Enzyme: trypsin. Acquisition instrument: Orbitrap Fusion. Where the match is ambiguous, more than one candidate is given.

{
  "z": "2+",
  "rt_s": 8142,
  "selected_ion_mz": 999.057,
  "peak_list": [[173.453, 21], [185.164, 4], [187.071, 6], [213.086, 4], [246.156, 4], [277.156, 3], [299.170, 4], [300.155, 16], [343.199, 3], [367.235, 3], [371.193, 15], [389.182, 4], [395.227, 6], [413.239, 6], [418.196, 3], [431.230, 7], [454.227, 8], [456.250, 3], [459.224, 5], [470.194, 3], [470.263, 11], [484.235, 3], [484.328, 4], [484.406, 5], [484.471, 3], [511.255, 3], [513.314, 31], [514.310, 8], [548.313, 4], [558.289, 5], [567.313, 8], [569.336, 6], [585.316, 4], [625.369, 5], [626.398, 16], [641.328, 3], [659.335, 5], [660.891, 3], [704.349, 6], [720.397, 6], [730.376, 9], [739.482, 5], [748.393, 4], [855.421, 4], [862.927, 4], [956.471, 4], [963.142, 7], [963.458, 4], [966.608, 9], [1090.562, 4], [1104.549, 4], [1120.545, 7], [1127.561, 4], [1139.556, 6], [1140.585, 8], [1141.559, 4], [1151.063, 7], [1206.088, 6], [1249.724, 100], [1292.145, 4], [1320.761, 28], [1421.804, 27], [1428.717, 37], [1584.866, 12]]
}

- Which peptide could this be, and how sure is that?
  {"EGILYTAPADNLILPGIAR": "firm"}

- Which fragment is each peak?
  246.156 = y2 | 513.314 = y5 | 626.398 = y6 | 739.482 = y7 | 966.608 = y9 | 1249.724 = y12 | 625.369 = y12^2 | 1320.761 = y13 | 660.891 = y13^2 | 1421.804 = y14 | 1584.866 = y15 | 187.071 = b2 | 300.155 = b3 | 413.239 = b4 | 748.393 = b7 | 395.227 = b4-H2O | 558.289 = b5-H2O | 659.335 = b6-H2O | 730.376 = b7-H2O | 720.397 = a7 | 277.156 = internal-LY

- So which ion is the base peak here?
  That's y12 at m/z 1249.724, in other words the last 12 residues (PADNLILPGIAR), charge 1+.

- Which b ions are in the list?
  b2, b3, b4 and b7.

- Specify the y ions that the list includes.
  y2, y5, y6, y7, y9, y12, y13, y14 and y15.

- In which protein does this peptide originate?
  D-alanine transaminase (ABID13_000497, A0A3E2VJZ3, Enterocloster citroniae), residues 187 to 205 (shared; other genes: 1).